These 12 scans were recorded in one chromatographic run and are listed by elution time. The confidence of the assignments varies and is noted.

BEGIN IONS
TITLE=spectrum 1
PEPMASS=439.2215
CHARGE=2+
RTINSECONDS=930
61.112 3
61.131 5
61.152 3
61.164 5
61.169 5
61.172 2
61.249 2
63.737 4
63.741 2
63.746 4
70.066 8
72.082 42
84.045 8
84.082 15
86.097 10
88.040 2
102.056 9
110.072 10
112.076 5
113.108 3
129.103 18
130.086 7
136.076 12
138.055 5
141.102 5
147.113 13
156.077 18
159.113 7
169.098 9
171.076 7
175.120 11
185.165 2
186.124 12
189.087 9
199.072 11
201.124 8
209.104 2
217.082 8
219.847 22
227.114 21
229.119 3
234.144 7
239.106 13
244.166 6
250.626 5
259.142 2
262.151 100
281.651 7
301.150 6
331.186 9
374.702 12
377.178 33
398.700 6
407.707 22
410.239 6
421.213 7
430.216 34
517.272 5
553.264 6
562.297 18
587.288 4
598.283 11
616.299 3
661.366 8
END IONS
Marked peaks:
175.120  y1 +R
262.151  y2 +S
377.178  y3 +D
562.297  y4 +K(cam)
281.651  y4++
661.366  y5 +V
331.186  y5++
374.702  y6++ +S
217.082  b2 +ES
616.299  b5 +VK(cam)D
199.072  b2-H2O
598.283  b5-H2O
102.056  a1
189.087  a2
430.216  prec-H2O++
301.150  internal K(cam)D
72.082  immonium V
84.045  immonium E-H2O
88.040  immonium D
Leading candidate: ESVK(cam)DSR - leaning

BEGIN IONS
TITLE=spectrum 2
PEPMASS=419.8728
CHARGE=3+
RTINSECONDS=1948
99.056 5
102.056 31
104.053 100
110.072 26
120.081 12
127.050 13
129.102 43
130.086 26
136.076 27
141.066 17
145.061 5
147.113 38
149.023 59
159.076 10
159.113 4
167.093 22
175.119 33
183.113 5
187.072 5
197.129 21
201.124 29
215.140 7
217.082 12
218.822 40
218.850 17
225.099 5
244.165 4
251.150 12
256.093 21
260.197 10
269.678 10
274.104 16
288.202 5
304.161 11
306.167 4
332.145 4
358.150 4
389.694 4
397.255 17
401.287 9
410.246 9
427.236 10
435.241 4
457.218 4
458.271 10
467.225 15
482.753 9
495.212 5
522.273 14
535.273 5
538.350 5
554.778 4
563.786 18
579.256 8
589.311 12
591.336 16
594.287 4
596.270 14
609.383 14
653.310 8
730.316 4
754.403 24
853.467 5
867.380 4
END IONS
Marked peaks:
147.113  y1 +K
260.197  y2 +L
397.255  y3 +H
591.336  y4 +H(cam)
754.403  y5 +Y
853.467  y6 +V
427.236  y6++
535.273  y8++ +SE
563.786  y9++ +G
129.102  y1-H2O
130.086  y1-NH3
482.753  y7-H2O++
554.778  y9-H2O++
256.093  internal GSE-H2O
274.104  internal GSE
457.218  internal VYH(cam)
495.212  internal YH(cam)H
102.056  immonium E
104.053  immonium M
110.072  immonium H
136.076  immonium Y
Leading candidate: MGSEVYH(cam)HLK - leaning

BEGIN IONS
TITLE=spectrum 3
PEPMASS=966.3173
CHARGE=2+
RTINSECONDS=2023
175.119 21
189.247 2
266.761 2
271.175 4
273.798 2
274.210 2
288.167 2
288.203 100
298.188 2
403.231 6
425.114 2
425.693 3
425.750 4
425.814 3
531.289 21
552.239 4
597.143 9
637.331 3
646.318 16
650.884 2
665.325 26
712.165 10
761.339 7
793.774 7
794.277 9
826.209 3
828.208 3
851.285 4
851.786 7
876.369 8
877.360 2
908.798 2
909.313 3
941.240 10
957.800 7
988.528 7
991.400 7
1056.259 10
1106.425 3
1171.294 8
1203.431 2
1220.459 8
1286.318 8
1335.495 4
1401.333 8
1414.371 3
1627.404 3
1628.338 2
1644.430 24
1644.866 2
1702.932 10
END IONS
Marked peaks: no ion series assigned
Leading candidate: unassigned

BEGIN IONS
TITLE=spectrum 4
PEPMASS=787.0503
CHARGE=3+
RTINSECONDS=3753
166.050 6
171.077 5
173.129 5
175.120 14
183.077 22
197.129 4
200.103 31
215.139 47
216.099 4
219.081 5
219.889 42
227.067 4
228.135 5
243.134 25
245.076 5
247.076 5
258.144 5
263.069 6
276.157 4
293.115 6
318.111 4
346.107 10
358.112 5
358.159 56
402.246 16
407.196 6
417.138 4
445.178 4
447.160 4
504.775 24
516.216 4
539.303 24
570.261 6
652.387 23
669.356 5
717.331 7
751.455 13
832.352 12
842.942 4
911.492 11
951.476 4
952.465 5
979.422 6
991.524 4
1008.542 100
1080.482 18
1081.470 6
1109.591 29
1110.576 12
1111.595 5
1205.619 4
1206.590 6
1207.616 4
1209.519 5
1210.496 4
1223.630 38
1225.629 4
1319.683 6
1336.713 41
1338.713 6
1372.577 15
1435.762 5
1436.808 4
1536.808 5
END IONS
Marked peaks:
175.120  y1 +R
402.246  y3 +NL
539.303  y4 +H
652.387  y5 +L
751.455  y6 +V
911.492  y7 +C(cam)
1008.542  y8 +P
504.775  y8++
1109.591  y9 +T
1223.630  y10 +N
1336.713  y11 +L
1435.762  y12 +V
1536.808  y13 +T
243.134  b2 +IE
358.159  b3 +D
991.524  y8-NH3
1205.619  y10-H2O
1206.590  y10-NH3
1319.683  y11-NH3
215.139  a2
216.099  internal NT
219.081  internal DM-CO
227.067  internal ED-H2O
228.135  internal LN
245.076  internal ED
247.076  internal DM
263.069  internal DM(ox)
318.111  internal DMA
Leading candidate: IEDMADM(ox)TVLNTPC(cam)VLHNLR picked at isotope +1 - leaning; or IEDM(ox)ADMTVLNTPC(cam)VLHNLR picked at isotope +1 - doubtful
Localization is not certain.

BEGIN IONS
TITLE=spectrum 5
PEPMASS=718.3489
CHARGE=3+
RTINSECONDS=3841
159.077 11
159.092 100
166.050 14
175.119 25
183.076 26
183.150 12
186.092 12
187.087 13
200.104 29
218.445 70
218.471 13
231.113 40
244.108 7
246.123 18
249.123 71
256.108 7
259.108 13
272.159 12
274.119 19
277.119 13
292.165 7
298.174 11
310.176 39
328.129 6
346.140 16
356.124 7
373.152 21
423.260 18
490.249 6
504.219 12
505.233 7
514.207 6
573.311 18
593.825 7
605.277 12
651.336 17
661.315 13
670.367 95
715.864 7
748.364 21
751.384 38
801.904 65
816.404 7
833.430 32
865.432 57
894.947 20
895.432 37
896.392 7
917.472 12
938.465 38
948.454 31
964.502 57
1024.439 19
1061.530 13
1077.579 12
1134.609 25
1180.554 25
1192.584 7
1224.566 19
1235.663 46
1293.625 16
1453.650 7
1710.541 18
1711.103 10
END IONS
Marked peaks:
310.176  y2 +YK
423.260  y3 +L
816.404  y6 +YTE
917.472  y7 +T
593.825  y9++ +RI
651.336  y10++ +D
715.864  y11++ +E
751.384  y12++ +A
801.904  y13++ +T
894.947  y14++ +W
938.465  y15++ +S
277.119  b2 +EF
292.165  y2-H2O
259.108  b2-H2O
346.140  b3-H2O
249.123  a2
159.092  immonium W
Leading candidate: EFSWTAEDRITYTELYK picked at isotope +1 - confident
Theoretical neutral mass: 2151.0161 Da
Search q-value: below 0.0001
Source protein: Larval serum protein 1 gamma chain (Lsp1gamma, P11997)
Location: 627-643
Residues whose order the peaks leave open: E1-F2, R9-I10, Y12-E14, Y16-K17

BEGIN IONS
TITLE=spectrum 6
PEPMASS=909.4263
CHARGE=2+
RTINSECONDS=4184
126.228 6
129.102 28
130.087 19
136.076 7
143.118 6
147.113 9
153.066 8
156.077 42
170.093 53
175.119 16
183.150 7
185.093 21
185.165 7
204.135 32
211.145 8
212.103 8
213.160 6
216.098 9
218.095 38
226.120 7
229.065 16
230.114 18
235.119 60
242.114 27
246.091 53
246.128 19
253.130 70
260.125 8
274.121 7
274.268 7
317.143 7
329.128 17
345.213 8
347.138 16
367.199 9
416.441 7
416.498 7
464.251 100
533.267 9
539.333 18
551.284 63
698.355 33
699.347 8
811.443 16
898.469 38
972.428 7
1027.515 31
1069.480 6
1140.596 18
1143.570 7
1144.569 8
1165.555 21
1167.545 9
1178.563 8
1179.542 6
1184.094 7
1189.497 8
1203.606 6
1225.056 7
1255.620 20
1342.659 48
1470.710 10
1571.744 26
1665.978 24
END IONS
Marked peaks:
147.113  y1 +K
204.135  y2 +G
367.199  y3 +Y
464.251  y4 +P
551.284  y5 +S
698.355  y6 +F
811.443  y7 +L
898.469  y8 +S
1027.515  y9 +E
1140.596  y10 +L
1255.620  y11 +D
1342.659  y12 +S
1470.710  y13 +Q
246.091  b2 +NM
347.138  b3 +T
129.102  y1-H2O
130.087  y1-NH3
533.267  y5-H2O
229.065  b2-NH3
329.128  b3-H2O
218.095  a2
185.093  internal SP
212.103  internal TQ-H2O
216.098  internal QS
230.114  internal TQ
317.143  internal TQS
136.076  immonium Y
Leading candidate: NMTQSDLESLFSPYGK picked at isotope +1 - confident
Theoretical neutral mass: 1815.8349 Da
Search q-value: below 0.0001
Source protein: RNA-binding protein 9, isoform J (Rbp9, M9PBZ2)
Location: 206-221
Residues whose order the peaks leave open: N1-M2

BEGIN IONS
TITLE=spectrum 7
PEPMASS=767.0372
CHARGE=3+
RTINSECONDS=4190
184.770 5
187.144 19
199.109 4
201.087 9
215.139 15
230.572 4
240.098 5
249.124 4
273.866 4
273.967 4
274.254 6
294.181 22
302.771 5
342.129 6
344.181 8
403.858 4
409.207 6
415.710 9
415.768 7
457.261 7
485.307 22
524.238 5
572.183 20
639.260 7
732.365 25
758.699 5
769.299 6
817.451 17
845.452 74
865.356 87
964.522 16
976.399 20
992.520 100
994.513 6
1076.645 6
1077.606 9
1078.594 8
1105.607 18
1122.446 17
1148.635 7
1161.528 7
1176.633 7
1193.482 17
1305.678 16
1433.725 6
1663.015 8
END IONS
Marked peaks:
294.181  y2 +FK
409.207  y3 +D
524.238  y4 +D
639.260  y5 +D
865.356  y7 +PE
1122.446  y9 +EQ
1193.482  y10 +A
732.365  b6
845.452  b7 +L
992.520  b8 +F
1105.607  b9 +I
1176.633  b10 +A
1305.678  b11 +E
1433.725  b12 +Q
976.399  y8-NH3
817.451  a7
964.522  a8
1077.606  a9
1148.635  a10
201.087  internal AE
342.129  internal PED
572.183  internal PEDDD
Leading candidate: RLEFEGLFIAEQPEDDDFK picked at isotope +1 - confident
Theoretical neutral mass: 2297.0852 Da
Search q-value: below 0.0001
Residues whose order the peaks leave open: R1-G6, P13-E14, F18-K19

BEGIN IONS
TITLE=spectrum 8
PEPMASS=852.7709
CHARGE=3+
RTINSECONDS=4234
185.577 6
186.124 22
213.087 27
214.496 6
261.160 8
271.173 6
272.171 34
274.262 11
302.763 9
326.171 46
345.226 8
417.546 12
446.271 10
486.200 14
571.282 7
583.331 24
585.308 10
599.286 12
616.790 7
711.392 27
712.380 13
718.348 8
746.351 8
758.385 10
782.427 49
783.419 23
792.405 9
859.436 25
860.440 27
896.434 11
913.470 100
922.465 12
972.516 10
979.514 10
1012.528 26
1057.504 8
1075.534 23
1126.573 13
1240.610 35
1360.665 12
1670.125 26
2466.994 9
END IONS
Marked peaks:
345.226  y3 +AVR
446.271  y4 +T
583.331  y5 +H
711.392  y6 +Q
782.427  y7 +A
913.470  y8 +M
1012.528  y9 +V
1126.573  y10 +N
1240.610  y11 +N
792.405  y14++ +NTQ
922.465  y16++ +FL
326.171  b3 +LPD
599.286  b5 +LC(cam)
712.380  b6 +I
859.436  b7 +F
972.516  b8 +L
896.434  y8-NH3
213.087  internal PD
261.160  internal IF
486.200  internal PDLC(cam)
746.351  internal PDLC(cam)IF
860.440  b7 isotope
Leading candidate: LPDLC(cam)IFLNTQNNVMAQHTAVR picked at isotope +1 - confident
Theoretical neutral mass: 2554.2784 Da
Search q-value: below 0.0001
Source protein: Small ribosomal subunit protein uS2m (mRpS2, Q8MSS7)
Location: 168-189
Residues whose order the peaks leave open: L1-D3, L4-C5, N9-Q11, A20-R22

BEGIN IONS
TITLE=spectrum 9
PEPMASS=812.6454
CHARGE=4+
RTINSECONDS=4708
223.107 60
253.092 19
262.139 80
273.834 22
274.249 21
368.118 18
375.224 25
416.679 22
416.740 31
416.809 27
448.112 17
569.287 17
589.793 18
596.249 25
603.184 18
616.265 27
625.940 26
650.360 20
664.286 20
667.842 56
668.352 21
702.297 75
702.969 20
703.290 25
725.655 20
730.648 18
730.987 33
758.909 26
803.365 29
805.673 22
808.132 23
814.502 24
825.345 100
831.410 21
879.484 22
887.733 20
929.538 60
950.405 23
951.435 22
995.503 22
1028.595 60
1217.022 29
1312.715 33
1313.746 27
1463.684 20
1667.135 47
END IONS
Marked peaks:
262.139  y2 +DK
375.224  y3 +I
814.502  y7
929.538  y8 +D
1028.595  y9 +V
368.118  b3 +DDH
825.345  b13++
596.249  b14+++ +H
664.286  b16+++ +FG
702.297  b17+++ +N
Leading candidate: DDHDEQSIRDYFQHFGNIVDINIVIDK picked at isotope +2 - tentative; or DDHDEQSIRDYFQHFGN(deam)IVDINIVIDK picked at isotope +1 - doubtful
The 1 Da shift has two readings: isotope or deamidation.

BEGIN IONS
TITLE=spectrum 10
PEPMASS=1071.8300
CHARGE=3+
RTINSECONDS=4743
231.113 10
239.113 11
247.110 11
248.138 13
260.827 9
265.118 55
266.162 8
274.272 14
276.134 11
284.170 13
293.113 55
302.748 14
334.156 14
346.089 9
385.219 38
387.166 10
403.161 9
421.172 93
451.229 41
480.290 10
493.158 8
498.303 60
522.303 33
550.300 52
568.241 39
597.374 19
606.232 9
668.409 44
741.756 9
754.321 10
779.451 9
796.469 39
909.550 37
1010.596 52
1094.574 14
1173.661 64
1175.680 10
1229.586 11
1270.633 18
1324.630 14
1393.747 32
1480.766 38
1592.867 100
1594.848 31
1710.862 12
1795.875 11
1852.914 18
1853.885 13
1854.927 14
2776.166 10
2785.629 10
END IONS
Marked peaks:
284.170  y2 +HK
385.219  y3 +T
498.303  y4 +L
597.374  y5 +V
668.409  y6 +A
796.469  y7 +Q
909.550  y8 +L
1010.596  y9 +T
1173.661  y10 +Y
1393.747  y12 +GY
1480.766  y13 +S
1795.875  y16 +SNN
1852.914  y17 +G
1229.586  y22++
293.113  b2 +YE
421.172  b3 +Q
568.241  b4 +F
754.321  b5 +W
266.162  y2-H2O
480.290  y4-H2O
403.161  b3-H2O
265.118  a2
239.113  internal TH
248.138  internal QF-CO
276.134  internal QF
334.156  internal FW
346.089  internal DDD
493.158  internal FDDD
Leading candidate: YEQFWFDDDLGSNNSGYYTLQAVLTHK picked at isotope +2 - confident
Theoretical neutral mass: 3210.4571 Da
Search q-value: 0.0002
Source protein: Ubiquitin carboxyl-terminal hydrolase (Usp14, Q9VKZ8)
Location: 388-414
Residues whose order the peaks leave open: Y1-E2, F6-L10, S12-N14, G16-Y17, H26-K27

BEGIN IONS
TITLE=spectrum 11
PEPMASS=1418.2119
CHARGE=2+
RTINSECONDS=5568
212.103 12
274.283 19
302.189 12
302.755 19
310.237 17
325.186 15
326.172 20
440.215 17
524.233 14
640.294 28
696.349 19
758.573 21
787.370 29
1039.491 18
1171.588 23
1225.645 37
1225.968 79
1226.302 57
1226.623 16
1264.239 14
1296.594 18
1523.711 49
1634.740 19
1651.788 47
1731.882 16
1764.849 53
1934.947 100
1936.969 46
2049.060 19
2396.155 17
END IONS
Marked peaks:
696.349  y6
1039.491  y9 +EDV
1296.594  y11 +QE
1523.711  y13 +NI
1651.788  y14 +Q
1764.849  y15 +L
1934.947  y17 +GL
212.103  b2 +NP
325.186  b3 +L
440.215  b4 +D
640.294  b6 +AE
787.370  b7 +F
1634.740  y14-NH3
2396.155  b22-H2O
326.172  internal PLD
Leading candidate: NPLDAEFIGLLQNIQEEDVSGMVFR picked at isotope +1 - confident
Theoretical neutral mass: 2833.3956 Da
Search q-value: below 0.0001
Source protein: Fatty acid synthase (FASN3, Q7PLB8)
Location: 462-486
Residues whose order the peaks leave open: N1-P2, A5-E6, G9-L10, N13-I14, Q15-E16, E17-V19, S20-R25

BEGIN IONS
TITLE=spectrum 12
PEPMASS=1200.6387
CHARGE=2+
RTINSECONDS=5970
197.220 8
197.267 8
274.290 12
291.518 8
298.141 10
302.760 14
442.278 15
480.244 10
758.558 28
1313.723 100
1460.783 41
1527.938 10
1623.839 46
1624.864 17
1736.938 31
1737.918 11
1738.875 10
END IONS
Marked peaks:
442.278  y4
1313.723  y12
1460.783  y13 +F
1623.839  y14 +Y
1736.938  y15 +I
298.141  b3-H2O
Leading candidate: DVTFSIIYFPLFATLNDLGPR picked at isotope +1 - fairly confident
Theoretical neutral mass: 2398.2573 Da
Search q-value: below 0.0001
Source protein: Mitochondrial glutamate carrier 2 (GC1, Q9VGF7)
Location: 196-216
Residues whose order the peaks leave open: D1-I6, P10-D17, L18-R21

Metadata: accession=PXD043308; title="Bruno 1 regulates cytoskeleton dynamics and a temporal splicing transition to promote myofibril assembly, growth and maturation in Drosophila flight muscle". The sample comes from Drosophila melanogaster. The study examines how the CELF family RNA-binding protein Bruno 1 (Bru1) controls myofibril assembly, growth and maturation and a developmental splicing transition in Drosophila indirect flight muscle. Whole-proteome label-free mass spectrometry compared control (w1118) and bru1 mutant (bru1M2) flight muscle at 72 h after puparium formation and in 1-day adults, with 4 biological replicates per genotype, alongside mRNA-Seq. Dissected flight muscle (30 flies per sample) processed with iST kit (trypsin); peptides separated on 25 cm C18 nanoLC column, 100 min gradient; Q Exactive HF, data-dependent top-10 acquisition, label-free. Conditions of this sample: material: flight muscle. Digestion: trypsin. Acquisition details: instrument Q Exactive HF, fragmentation HCD.